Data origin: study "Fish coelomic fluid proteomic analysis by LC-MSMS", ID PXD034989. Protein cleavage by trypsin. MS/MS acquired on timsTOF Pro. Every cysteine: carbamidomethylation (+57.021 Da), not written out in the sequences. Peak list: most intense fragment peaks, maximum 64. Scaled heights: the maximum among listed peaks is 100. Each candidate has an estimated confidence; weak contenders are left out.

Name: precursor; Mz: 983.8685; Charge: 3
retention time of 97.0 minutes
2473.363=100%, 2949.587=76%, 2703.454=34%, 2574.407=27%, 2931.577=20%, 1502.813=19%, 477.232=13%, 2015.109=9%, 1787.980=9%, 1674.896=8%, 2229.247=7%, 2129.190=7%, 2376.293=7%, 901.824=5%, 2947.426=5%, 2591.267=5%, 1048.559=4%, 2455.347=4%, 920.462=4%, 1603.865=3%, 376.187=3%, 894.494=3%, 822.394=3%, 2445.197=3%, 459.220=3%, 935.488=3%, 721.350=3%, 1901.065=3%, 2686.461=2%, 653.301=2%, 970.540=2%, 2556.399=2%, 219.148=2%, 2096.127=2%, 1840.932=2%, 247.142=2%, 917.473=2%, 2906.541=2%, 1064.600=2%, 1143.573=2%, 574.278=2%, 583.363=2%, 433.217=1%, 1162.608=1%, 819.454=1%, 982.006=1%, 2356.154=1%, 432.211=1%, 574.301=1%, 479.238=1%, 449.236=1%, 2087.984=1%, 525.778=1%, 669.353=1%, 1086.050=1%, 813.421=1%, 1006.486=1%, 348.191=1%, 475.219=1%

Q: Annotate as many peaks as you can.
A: 653.301 y5, 920.462 y8, 1048.559 y9, 1502.813 y13, 1603.865 y14, 1674.896 y15, 1787.980 y16, 894.494 y16²⁺, 1901.065 y17, 2015.109 y18, 1064.600 y19²⁺, 2229.247 y20, 2376.293 y21, 2473.363 y22, 2574.407 y23, 2703.454 y24, 901.824 y24³⁺, 247.142 b2, 376.187 b3, 477.232 b4, 574.278 b5, 721.350 b6, 822.394 b7, 935.488 b8, 1162.608 b10, 2455.347 y22-H2O, 2556.399 y23-H2O, 459.220 b4-H2O, 917.473 b8-H2O, 219.148 a2, 348.191 a3, 449.236 a4, 2949.587 parent, 475.219 internal ETPF

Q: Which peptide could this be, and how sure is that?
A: FVETPFTLNLIATPPFIKPGLPYSMR (near certain)